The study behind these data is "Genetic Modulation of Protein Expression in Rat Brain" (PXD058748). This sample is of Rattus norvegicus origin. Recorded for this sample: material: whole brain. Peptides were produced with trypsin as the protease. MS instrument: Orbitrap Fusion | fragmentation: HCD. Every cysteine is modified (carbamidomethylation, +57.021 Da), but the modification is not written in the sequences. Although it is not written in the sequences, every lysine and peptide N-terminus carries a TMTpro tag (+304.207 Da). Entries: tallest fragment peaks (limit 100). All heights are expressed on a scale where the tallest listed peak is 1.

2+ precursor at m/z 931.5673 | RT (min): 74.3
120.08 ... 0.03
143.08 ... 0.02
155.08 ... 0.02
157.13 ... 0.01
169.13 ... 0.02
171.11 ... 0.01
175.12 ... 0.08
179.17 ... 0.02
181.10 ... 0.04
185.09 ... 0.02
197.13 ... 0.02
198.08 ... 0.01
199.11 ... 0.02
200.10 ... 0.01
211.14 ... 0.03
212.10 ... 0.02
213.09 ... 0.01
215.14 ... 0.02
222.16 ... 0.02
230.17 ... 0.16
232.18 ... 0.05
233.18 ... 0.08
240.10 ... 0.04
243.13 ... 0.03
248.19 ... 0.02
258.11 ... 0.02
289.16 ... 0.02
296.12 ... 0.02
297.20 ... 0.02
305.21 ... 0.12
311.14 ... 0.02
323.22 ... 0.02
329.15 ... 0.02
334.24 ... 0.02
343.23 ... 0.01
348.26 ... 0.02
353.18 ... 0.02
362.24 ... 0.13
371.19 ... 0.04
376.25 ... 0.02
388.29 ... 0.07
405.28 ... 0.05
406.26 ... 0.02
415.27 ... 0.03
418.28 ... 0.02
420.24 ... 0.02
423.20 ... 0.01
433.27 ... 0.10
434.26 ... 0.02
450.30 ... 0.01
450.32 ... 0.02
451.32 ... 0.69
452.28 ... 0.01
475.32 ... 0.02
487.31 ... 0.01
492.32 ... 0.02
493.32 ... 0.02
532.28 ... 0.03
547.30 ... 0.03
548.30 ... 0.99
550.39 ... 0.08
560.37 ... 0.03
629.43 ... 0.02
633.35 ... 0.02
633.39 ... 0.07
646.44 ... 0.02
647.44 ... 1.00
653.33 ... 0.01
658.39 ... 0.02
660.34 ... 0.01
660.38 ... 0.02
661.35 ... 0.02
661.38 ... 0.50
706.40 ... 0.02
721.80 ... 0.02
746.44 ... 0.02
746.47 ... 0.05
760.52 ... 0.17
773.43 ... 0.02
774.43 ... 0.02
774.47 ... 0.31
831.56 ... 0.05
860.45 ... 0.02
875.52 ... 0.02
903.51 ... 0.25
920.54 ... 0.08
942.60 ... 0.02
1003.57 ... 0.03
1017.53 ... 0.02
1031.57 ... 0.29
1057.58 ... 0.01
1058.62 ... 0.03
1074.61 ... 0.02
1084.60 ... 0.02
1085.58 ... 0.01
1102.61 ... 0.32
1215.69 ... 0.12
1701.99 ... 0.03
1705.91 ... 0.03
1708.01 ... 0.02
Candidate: GADILEQALPVK
Estimated probability: 99%
PTMs: only the fixed ones
Calculated monoisotopic mass: 1861.1170 Da
Share of listed intensity explained: 78%
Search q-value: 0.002
Organism: Rattus norvegicus
Neutral mass: 1861.120 Da
Assigned peaks: 169.13 int PV-CO | 197.13 int PV | 200.10 int QA | 211.14 int LP | 215.14 int LE-CO | 240.10 int EQ-H2O | 243.13 int LE | 258.11 int EQ | 305.21 intact tag | 311.14 int EQA-H2O | 329.15 int EQA | 334.24 a1 | 353.18 int LEQ-H2O | 362.24 b1 | 371.19 int LEQ | 405.28 a2 | 433.27 b2 | 451.32 y1 | 548.30 b3 | 550.39 y2 | 629.43 y3-H2O | 633.39 a4 | 647.44 y3 | 661.38 b4 | 746.47 a5 | 760.52 y4 | 774.47 b5 | 831.56 y5 | 875.52 a6 | 903.51 b6 | 942.60 y6-NH3 | 1003.57 a7 | 1031.57 b7 | 1074.61 a8 | 1084.60 b8-H2O | 1085.58 b8-NH3 | 1102.61 b8 | 1215.69 b9